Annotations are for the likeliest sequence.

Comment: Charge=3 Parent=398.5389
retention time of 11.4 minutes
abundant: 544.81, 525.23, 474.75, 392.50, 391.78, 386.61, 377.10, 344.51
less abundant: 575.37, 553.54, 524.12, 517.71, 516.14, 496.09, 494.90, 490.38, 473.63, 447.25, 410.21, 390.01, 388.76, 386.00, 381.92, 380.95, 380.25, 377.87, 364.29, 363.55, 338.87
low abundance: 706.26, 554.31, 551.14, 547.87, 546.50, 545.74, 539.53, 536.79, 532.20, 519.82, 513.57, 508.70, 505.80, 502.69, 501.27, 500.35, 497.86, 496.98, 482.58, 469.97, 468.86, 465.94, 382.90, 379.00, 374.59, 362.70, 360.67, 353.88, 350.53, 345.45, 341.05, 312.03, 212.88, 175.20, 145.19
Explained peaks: 575.37 is y5+, 706.26 is y6+, 353.88 is y6++, 410.21 is y7++, 474.75 is y8++, 525.23 is y9++, 145.19 is b2+, 338.87 is b7++, 473.63 is b9++, 524.12 is b10++, 500.35 is y4-H2O+, 501.27 is y4-NH3+, 386.61 is b8-H2O++, 392.50 is p-H2O+++
Candidate: SGTEIMGNRTK (confidence 99%)
Calculated mass: 1192.5870 Da
Mass error: +6.6 ppm
Explained intensity: 36%
Bonds covered: 8 of 10
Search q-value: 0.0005
Order not shown by the fragments: S1-G2, N8-R9

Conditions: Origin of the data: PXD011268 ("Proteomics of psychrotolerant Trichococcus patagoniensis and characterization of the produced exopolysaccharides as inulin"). The origin of the sample is Trichococcus patagoniensis. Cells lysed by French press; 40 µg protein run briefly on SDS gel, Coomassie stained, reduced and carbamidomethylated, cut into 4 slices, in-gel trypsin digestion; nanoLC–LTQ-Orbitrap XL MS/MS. Proteolytic enzyme: trypsin. Ions fragmented via CID. The fragment scans are low resolution (about ±0.5 m/z).